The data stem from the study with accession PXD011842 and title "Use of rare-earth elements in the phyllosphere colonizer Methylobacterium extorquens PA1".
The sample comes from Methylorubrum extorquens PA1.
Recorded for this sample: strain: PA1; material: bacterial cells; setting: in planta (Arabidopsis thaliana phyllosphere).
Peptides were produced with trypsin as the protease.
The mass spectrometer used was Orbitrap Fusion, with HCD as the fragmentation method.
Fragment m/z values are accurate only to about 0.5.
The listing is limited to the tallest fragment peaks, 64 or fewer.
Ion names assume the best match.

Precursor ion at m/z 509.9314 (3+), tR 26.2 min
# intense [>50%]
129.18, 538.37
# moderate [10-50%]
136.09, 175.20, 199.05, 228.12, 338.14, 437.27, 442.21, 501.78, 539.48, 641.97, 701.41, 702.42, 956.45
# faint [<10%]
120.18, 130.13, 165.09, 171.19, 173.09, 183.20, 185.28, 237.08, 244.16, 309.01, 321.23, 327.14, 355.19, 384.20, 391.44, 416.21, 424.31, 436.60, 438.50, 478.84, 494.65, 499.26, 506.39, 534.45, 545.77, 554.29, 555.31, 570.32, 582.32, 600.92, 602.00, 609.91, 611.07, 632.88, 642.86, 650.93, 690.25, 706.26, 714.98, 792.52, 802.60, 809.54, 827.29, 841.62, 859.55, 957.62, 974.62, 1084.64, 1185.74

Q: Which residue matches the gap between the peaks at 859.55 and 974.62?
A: The peaks are 115.07 apart, matching aspartate (D) with residue mass 115.03.

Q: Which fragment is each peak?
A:
m/z 175.20: y1 +R
m/z 338.14: y2 +Y
m/z 437.27: y3 +V
m/z 538.37: y4 +T
m/z 701.41: y5 +Y
m/z 802.60: y6 +T
m/z 859.55: y7 +G
m/z 974.62: y8 +D
m/z 650.93: y11 2+ +PTQ
m/z 714.98: y12 2+ +K
m/z 228.12: b2 +VK
m/z 554.29: b5 +PTQ
m/z 827.29: b8 +DGT
m/z 321.23: y2-NH3
m/z 956.45: y8-H2O
m/z 1084.64: y9-H2O
m/z 641.97: y11-H2O 2+
m/z 809.54: b8-H2O
m/z 136.09: Y immonium
m/z 539.48: y4 isotope
m/z 702.42: y5 isotope
m/z 957.62: y8-H2O isotope

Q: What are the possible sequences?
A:
  VKPTQDGTYTVYR, 99%

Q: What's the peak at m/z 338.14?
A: The ion y2 accounts for m/z 338.14: the last 2 residues (YR), charge 1+.

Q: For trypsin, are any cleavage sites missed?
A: None present.

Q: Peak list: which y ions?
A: y1, y2, y3, y4, y5, y6, y7, y8, y11 and y12.

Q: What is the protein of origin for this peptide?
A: Uncharacterized protein (KEC54_03010, A0A2N9AYG2), residues 7 to 19.